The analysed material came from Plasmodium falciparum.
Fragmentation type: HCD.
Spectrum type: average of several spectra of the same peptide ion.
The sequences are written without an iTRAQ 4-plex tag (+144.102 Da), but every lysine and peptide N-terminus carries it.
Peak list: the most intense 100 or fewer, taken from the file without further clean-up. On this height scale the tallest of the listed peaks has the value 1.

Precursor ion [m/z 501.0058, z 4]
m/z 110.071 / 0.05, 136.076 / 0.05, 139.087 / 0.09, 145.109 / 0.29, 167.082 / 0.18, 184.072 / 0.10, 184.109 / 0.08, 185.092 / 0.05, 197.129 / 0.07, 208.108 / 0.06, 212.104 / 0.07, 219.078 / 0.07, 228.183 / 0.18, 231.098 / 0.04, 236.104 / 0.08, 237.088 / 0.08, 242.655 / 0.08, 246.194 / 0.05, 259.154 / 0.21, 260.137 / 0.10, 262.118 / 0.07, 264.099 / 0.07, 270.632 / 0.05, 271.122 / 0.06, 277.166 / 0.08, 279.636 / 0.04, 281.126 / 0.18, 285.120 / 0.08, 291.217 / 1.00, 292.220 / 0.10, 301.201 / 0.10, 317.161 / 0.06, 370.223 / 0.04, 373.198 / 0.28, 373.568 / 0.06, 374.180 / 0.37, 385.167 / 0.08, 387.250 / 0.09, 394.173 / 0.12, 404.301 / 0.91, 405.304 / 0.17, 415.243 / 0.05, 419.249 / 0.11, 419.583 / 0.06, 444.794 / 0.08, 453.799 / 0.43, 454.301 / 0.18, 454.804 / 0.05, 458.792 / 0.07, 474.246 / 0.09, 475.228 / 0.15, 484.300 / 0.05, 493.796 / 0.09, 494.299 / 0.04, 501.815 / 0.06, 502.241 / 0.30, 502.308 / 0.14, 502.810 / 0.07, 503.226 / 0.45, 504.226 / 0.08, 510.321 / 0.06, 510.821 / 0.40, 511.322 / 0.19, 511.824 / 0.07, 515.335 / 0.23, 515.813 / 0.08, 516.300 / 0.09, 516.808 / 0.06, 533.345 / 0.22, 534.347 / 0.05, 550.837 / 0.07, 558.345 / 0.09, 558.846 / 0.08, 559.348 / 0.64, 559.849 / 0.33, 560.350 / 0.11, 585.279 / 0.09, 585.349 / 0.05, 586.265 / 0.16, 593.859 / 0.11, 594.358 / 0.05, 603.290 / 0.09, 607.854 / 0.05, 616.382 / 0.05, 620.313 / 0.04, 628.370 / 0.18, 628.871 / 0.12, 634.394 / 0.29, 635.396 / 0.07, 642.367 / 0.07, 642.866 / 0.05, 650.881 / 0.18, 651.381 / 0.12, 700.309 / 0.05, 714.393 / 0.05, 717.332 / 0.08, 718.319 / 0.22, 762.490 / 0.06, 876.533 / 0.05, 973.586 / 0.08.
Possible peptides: {"NNETNS(ph)PNKTELK": "99%"}
Mods: phosphorylation on S6
Theoretical neutral mass: 1999.9941 Da
Stretches of unproven order: E3-T4
Ions assigned: intact tag = 145.109; int PN-CO = 184.109; int PN = 212.104; int ET = 231.098; b1 = 259.154; y1 = 291.217; y1 M+1 = 292.220; b2 = 373.198; int NK = 387.250; y2 = 404.301; y2 M+1 = 405.304; y5-H2O++ = 444.794; y5++ = 453.799; y5++ M+1 = 454.301; y5++ M+2 = 454.804; a3 = 474.246; int PNK = 484.300; y6++ = 510.821; y6++ M+1 = 511.322; y6++ M+2 = 511.824; y3-H2O = 515.335; y3 = 533.345; y3 M+1 = 534.347; y7-NH3++ = 550.837; y7++ = 559.348; y7++ M+1 = 559.849; y7++ M+2 = 560.350; b4-H2O = 585.279; int PNKT = 585.349; b4-NH3 = 586.265; y8-H3PO4++ = 593.859; y8-H3PO4++ M+1 = 594.358; b4 = 603.290; y4-H2O = 616.382; y4 = 634.394; y4 M+1 = 635.396; y9-H3PO4++ = 650.881; y9-H3PO4++ M+1 = 651.381; b5-NH3 = 700.309; int PNKTE = 714.393; b5 = 717.332